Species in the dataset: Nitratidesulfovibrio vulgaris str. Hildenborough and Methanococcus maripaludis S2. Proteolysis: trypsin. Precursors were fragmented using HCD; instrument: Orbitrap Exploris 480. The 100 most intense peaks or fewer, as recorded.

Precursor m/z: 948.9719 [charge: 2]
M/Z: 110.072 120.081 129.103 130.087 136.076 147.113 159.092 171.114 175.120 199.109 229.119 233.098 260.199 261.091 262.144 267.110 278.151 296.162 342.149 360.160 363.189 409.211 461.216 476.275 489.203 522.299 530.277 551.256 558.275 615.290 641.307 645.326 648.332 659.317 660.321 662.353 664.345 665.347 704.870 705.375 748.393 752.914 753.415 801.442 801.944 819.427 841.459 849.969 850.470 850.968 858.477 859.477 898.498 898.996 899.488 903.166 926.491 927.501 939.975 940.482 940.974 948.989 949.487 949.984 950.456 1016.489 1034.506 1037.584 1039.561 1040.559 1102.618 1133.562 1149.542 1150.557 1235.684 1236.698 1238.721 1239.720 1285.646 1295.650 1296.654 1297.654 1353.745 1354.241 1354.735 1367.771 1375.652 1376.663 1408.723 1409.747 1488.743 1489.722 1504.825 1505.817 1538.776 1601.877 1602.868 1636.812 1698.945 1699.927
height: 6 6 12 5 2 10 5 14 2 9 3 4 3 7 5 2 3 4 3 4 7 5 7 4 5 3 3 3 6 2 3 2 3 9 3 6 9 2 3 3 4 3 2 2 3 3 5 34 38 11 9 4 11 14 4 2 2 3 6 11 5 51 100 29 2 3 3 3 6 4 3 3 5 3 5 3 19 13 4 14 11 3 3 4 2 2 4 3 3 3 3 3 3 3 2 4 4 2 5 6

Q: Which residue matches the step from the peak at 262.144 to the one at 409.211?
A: A difference of 147.067 is observed; it matches phenylalanine (F), residue mass 147.068.

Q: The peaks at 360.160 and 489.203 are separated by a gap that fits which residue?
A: It works out to 129.043, which fits glutamate (E) (residue mass 129.043).

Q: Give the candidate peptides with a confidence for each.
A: EMVELPMRYPELFDK, 0.99

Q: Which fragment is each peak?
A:
120.081: imm F
129.103: y(1)-H2O
130.087: y(1)-NH3
136.076: imm Y
147.113: y(1)
233.098: a(2)
261.091: b(2)
262.144: y(2)
342.149: b(3)-H2O
360.160: b(3)
409.211: y(3)
489.203: b(4)
522.299: y(4)
615.290: b(10)-NH3++
648.332: y(10)++
704.870: y(11)++
705.375: y(11)++ isotope
748.393: y(6)
939.975: prec-H2O++
940.482: prec-H2O++ isotope
1149.542: b(9)
1295.650: y(10)
1296.654: y(10) isotope
1297.654: y(10) 2nd isotope
1375.652: b(11)
1376.663: b(11) isotope
1408.723: y(11)
1488.743: b(12)
1636.812: y(13)

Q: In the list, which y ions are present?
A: y1, y2, y3, y4, y6, y10, y11 and y13.

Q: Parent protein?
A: CDC48 cell division cycle protein family member (MMP0176, Q6M0U2, Methanococcus maripaludis), residues 191 to 205.

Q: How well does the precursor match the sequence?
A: +6.9 ppm, based on a calculated m/z of 948.9653.